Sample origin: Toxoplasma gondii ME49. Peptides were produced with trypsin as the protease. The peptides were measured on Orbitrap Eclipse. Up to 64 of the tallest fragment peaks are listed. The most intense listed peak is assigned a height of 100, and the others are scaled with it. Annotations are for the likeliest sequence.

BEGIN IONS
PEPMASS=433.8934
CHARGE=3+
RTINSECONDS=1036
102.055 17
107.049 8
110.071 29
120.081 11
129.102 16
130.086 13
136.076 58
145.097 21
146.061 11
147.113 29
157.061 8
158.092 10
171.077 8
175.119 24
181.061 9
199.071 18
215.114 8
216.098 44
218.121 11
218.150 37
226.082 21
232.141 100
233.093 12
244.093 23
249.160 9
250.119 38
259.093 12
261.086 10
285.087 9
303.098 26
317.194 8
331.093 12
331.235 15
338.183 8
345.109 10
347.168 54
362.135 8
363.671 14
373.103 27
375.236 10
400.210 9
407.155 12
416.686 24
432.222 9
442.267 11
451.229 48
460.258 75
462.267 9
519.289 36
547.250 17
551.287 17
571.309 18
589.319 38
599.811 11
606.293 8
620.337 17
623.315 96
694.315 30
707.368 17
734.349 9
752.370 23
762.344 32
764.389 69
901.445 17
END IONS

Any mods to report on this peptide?
No reportable modification.

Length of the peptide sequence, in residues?
Its length is 13 residues.

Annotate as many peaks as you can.
175.119 is y(1); 375.236 is y(3); 462.267 is y(4); 519.289 is y(5); 620.337 is y(6); 707.368 is y(7); 764.389 is y(8); 901.445 is y(9); 451.229 is y(9)^2+; 551.287 is y(11)^2+; 599.811 is y(12)^2+; 400.210 is y(12)^3+; 158.092 is y(1)-NH3; 338.183 is internal SLH; 110.071 is immonium H

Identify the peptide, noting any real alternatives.
TPSLHGSTGSSIR
P(correct): 99%